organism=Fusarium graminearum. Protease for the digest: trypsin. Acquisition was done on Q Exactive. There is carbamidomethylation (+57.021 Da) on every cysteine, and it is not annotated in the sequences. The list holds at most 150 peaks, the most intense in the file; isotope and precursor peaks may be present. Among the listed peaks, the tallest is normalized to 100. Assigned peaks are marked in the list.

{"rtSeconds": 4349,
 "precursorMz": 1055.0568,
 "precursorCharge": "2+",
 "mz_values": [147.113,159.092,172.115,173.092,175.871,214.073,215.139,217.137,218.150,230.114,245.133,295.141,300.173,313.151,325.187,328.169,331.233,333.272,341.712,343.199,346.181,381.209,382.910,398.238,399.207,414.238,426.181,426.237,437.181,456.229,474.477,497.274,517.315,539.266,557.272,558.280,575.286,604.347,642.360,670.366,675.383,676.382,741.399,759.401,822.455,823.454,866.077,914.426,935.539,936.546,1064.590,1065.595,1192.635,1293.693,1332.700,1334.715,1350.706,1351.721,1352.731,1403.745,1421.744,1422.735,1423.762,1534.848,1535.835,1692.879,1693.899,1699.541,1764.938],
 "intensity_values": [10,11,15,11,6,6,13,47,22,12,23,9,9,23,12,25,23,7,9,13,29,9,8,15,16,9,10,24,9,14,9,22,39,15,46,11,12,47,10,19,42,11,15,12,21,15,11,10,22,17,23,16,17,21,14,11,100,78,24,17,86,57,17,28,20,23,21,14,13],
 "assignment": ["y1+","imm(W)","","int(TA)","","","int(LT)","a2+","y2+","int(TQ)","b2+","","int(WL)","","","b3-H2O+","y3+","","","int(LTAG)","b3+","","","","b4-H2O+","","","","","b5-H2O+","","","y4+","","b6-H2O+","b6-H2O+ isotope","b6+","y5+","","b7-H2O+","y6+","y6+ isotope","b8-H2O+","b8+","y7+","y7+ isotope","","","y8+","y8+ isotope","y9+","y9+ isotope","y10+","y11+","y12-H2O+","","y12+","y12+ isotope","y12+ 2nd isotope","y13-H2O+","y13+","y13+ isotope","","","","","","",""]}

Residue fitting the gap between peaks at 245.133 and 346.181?
gap=101.048; residue=threonine (T); residue mass=101.048

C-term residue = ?
Lysine, i.e. K.

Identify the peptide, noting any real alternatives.
MLTAGTLAGTQELFASWLAK, 0.99

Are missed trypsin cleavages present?
Count: 0.

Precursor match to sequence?
Calculated m/z 1055.0561 implies an error of +0.7 ppm.

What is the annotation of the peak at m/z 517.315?
What appears at m/z 517.315 is y4+, namely the last 4 residues (WLAK), charge 1+.